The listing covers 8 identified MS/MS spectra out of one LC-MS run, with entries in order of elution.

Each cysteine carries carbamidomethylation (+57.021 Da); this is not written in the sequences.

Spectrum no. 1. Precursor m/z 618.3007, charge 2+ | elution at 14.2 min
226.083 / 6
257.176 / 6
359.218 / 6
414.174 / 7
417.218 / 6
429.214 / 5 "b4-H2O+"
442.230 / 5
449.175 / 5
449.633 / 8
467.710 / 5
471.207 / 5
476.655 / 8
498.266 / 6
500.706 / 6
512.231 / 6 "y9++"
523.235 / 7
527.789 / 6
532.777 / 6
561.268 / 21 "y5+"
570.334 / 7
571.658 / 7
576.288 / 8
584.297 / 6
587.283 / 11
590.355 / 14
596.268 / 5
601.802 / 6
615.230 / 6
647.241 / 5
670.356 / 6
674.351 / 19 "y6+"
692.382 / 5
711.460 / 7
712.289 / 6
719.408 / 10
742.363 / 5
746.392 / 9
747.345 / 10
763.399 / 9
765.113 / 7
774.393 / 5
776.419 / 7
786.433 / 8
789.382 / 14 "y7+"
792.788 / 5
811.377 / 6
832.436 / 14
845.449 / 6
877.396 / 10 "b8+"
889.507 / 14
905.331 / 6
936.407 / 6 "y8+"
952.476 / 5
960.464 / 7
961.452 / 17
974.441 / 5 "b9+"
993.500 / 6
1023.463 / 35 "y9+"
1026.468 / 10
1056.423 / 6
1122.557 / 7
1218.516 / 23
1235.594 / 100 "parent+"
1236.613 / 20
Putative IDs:
* LVSM(ox)DLSDPSR | 90%
Share of listed intensity explained: 35%; Measured neutral mass: 1234.587 Da

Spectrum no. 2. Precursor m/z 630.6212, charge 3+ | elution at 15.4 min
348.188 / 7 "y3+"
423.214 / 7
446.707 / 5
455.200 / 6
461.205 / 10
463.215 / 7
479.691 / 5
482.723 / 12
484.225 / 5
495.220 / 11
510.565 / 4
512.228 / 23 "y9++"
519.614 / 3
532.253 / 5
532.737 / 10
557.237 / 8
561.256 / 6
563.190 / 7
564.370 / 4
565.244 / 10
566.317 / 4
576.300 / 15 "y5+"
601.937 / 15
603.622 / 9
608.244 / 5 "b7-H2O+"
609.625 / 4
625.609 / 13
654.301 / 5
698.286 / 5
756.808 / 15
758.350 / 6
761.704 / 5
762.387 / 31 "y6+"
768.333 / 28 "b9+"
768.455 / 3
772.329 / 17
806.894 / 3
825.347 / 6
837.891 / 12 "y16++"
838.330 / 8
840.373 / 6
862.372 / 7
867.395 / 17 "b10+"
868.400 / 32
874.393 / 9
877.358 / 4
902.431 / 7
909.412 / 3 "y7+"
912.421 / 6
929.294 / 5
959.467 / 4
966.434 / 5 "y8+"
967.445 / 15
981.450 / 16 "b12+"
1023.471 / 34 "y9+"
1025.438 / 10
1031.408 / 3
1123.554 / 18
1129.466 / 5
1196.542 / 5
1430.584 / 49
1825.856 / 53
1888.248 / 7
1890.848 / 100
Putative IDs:
* GSAGEHSAAVGGM(ox)WDISNK | 90%
Share of listed intensity explained: 25%; Measured neutral mass: 1888.842 Da

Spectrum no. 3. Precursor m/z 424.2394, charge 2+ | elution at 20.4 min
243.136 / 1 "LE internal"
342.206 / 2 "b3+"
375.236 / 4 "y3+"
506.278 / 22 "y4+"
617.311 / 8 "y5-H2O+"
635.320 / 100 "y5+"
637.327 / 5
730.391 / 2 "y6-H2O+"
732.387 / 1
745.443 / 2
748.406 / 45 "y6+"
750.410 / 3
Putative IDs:
* VLEMLSR | 99%
Share of listed intensity explained: 94%; Measured neutral mass: 846.464 Da

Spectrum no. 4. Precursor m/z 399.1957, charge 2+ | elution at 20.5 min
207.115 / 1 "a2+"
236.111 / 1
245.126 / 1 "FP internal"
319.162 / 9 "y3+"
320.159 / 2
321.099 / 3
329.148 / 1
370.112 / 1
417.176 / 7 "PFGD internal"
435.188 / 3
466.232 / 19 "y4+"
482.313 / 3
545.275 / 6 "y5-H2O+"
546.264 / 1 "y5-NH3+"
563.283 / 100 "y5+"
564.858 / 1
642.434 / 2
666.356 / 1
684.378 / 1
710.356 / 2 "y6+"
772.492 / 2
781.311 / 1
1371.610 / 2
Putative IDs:
* SFPFGDK | 99%
Share of listed intensity explained: 86%; Measured neutral mass: 796.377 Da

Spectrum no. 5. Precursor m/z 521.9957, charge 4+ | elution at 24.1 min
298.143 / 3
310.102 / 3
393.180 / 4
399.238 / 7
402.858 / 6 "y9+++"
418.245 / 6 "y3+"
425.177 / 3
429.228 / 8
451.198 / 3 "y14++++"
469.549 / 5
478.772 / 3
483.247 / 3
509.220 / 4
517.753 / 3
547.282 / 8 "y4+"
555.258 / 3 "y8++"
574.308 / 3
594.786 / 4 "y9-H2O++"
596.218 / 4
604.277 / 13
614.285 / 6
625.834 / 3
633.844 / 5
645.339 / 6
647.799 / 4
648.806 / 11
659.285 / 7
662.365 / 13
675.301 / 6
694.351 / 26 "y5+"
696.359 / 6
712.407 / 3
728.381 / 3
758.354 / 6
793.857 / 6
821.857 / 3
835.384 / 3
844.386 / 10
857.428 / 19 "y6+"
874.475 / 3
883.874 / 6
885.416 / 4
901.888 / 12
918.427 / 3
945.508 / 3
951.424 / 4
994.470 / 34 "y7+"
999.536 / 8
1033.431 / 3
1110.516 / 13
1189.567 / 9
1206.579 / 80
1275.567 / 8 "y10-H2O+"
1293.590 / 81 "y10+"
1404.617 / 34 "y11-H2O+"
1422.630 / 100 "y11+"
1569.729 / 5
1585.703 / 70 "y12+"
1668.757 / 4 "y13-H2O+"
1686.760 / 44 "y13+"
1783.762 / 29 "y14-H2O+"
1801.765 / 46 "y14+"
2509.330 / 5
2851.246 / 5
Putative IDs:
* ALVDTYESPDHYFEKDR | 99%
Share of listed intensity explained: 61%; Measured neutral mass: 2083.954 Da

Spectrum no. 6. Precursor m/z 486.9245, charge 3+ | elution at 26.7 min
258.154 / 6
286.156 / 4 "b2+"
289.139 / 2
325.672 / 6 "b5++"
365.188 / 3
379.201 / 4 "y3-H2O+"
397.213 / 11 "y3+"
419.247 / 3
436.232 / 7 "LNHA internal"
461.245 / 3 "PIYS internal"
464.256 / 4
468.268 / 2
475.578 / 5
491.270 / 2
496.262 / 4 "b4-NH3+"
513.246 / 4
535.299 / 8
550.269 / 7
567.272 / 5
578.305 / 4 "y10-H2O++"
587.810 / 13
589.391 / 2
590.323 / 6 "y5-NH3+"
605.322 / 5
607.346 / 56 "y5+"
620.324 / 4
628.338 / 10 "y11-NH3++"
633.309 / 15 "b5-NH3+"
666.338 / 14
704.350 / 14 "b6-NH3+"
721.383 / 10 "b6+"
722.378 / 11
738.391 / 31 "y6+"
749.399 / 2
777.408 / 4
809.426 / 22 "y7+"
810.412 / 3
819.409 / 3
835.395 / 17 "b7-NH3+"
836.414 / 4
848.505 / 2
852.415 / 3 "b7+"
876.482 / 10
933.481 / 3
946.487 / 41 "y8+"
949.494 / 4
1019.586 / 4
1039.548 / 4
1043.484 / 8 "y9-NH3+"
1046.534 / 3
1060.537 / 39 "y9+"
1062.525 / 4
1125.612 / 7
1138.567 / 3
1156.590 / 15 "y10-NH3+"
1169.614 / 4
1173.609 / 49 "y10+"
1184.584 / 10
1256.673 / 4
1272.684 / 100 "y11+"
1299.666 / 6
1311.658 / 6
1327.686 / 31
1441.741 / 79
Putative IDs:
* WVLNHAMPIYSK | 99%
Share of listed intensity explained: 61%; Measured neutral mass: 1457.752 Da

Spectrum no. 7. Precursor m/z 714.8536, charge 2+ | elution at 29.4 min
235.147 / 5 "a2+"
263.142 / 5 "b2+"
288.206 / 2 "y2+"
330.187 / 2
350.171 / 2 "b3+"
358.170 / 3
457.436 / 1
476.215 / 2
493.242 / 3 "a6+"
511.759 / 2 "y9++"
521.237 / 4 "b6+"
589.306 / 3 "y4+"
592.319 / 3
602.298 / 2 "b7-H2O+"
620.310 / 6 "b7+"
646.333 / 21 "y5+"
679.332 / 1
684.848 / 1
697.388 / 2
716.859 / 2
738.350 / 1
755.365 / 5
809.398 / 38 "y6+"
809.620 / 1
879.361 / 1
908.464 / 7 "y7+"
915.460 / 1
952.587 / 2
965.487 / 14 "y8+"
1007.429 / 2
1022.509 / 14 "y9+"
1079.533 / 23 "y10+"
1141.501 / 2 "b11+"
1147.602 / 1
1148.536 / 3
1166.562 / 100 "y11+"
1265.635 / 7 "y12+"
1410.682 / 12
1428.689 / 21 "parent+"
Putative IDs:
* YVSGGGVYGWDLR | 99%
Share of listed intensity explained: 86%; Measured neutral mass: 1427.693 Da

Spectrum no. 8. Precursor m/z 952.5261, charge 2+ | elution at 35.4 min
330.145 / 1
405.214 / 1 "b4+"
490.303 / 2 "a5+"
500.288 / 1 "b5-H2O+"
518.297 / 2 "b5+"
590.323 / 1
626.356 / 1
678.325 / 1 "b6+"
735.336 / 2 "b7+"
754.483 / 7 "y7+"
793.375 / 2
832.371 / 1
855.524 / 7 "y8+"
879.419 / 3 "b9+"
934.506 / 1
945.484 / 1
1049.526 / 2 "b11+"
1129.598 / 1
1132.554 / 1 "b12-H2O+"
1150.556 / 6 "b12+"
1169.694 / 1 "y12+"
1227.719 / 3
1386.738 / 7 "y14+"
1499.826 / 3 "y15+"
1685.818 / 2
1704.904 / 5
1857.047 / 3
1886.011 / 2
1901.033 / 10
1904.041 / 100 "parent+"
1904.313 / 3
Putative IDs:
* SIGFLCGGSGITPALQVVK | 90%
Share of listed intensity explained: 79%; Measured neutral mass: 1903.038 Da

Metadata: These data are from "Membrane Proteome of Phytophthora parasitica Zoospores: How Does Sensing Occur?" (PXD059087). Material from Phytophthora nicotianae was analysed. Sample conditions: material: zoospore flagella membrane fraction; time: zoospore stage; medium: V8 liquid medium, then 2% water agar for 7 days, zoospores released in water; extract: membrane-enriched (Mem-PER), SDS-PAGE gel band in-gel tryptic digest. Protein digestion was performed with trypsin. Measured on timsTOF Pro.